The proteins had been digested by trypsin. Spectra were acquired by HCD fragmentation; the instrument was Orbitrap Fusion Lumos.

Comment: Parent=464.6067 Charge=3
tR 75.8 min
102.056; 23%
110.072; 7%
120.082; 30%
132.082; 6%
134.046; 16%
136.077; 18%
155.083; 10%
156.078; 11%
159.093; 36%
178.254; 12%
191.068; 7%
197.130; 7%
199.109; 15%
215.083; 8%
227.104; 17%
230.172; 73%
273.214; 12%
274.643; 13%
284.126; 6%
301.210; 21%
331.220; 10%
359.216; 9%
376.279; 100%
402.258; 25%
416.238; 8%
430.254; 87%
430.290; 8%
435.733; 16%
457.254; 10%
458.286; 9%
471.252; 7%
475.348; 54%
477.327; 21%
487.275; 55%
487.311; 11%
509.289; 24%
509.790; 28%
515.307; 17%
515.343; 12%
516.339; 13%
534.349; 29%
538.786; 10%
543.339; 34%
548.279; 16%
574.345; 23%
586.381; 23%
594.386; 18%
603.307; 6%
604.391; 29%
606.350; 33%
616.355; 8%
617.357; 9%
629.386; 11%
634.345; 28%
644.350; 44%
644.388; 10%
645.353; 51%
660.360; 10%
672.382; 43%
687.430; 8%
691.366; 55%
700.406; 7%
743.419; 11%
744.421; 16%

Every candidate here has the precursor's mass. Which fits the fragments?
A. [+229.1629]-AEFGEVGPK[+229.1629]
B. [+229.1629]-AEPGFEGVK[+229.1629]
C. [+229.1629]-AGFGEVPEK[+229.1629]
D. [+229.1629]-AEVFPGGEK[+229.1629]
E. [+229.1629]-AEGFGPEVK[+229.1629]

E ([+229.1629]-AEGFGPEVK[+229.1629]). Looking at matched b and y ions, we get 4 for A, 4 for B, 3 for C, 3 for D and 8 for E.

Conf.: firm, 99%
Peak annotations:
| m/z | ion |
|---|---|
| 376.279 | y1 |
| 430.254 | b2 |
| 230.172 | tag ion |
| 691.366 | b5 |
| 487.275 | b3 |
| 475.348 | y2 |
| 606.350 | a4 |
| 120.082 | immonium F |
| 604.391 | y3 |
| 634.345 | b4 |
| 402.258 | a2 |
| 102.056 | immonium E |
| 586.381 | y3-H2O |
| 301.210 | b1 |
| 273.214 | a1 |
| 284.126 | int. GPE |